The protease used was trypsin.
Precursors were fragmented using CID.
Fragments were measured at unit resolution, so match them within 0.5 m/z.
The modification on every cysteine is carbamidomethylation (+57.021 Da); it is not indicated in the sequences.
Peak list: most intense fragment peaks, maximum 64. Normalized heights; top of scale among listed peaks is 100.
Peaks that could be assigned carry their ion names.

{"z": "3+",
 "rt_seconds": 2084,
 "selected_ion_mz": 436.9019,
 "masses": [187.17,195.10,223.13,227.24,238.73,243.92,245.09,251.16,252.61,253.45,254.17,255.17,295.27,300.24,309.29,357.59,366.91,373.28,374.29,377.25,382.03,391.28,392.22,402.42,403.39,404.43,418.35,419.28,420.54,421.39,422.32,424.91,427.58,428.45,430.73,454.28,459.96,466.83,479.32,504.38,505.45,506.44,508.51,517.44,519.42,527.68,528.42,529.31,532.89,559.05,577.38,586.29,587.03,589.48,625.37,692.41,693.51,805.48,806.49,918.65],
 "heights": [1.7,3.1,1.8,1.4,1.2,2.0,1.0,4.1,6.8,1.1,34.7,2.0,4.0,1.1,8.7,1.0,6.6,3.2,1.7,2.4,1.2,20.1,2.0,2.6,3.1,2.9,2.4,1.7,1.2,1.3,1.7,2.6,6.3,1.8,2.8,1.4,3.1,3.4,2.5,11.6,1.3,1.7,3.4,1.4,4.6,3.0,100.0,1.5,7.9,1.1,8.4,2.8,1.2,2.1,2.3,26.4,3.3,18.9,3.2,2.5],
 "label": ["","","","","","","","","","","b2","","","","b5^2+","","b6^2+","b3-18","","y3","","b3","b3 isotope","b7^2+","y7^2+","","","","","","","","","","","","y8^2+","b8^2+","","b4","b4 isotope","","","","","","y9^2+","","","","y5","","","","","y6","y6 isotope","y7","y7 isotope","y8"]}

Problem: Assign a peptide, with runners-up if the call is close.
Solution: RPHILDAETEK [near certain, 99%]

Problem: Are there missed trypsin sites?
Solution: None present.